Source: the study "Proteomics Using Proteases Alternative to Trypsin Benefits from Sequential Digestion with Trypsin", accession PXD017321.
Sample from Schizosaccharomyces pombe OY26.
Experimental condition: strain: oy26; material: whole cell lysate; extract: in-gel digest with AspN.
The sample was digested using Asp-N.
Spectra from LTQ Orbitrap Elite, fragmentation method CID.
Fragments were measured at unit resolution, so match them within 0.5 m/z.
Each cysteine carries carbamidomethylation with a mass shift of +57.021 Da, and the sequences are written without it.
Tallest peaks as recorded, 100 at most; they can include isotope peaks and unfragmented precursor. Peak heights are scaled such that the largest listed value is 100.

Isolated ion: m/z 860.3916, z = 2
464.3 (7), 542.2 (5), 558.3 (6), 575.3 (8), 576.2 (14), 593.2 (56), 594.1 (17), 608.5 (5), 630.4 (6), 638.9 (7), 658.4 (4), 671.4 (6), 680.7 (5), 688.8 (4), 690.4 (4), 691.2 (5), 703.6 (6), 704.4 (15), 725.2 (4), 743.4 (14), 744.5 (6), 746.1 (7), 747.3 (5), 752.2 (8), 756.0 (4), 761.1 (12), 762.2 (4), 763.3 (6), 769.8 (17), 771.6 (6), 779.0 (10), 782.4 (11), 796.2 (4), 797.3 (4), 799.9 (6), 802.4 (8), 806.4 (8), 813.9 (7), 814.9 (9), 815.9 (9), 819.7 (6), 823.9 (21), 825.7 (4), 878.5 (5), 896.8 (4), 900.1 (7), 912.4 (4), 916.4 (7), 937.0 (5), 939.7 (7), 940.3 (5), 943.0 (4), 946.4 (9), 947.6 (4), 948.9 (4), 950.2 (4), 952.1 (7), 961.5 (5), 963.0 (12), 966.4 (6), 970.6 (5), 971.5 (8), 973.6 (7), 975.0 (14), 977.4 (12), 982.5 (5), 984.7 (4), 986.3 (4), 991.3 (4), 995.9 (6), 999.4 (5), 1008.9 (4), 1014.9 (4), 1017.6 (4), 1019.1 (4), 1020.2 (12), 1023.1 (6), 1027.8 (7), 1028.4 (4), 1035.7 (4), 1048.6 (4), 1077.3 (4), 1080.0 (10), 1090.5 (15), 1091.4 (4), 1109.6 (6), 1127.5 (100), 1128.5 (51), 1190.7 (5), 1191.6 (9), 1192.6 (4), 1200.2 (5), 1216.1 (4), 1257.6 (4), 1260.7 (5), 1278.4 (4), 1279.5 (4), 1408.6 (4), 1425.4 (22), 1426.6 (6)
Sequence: DSFNEPGTEITSFLY (confidence 99%)
PTMs: none
Elemental formula: C78H110N16O28
Theoretical neutral mass: 1718.7675 Da
Error: +0.6 ppm
Bond coverage: 9 of 14
Protein match: Vacuolar protein sorting/targeting protein 10 (vps10, O42930)
Location: 691-705
Species: Schizosaccharomyces pombe
Annotation: 464.3 b(4)+, 575.3 b(5)-H2O+, 576.2 b(5)-NH3+, 593.2 b(5)+, 594.1 b(5)+ 13C, 630.4 y(5)+, 690.4 b(6)+, 743.4 y(6)+, 744.5 y(6)+ 13C, 973.6 y(8)+, 977.4 b(9)+, 1090.5 b(10)+, 1091.4 b(10)+ 13C, 1109.6 y(10)-H2O+, 1127.5 y(10)+, 1128.5 y(10)+ 13C, 1191.6 b(11)+, 1192.6 b(11)+ 13C, 1278.4 b(12)+, 1279.5 b(12)+ 13C, 1408.6 b(13)-NH3+, 1425.4 b(13)+, 1426.6 b(13)+ 13C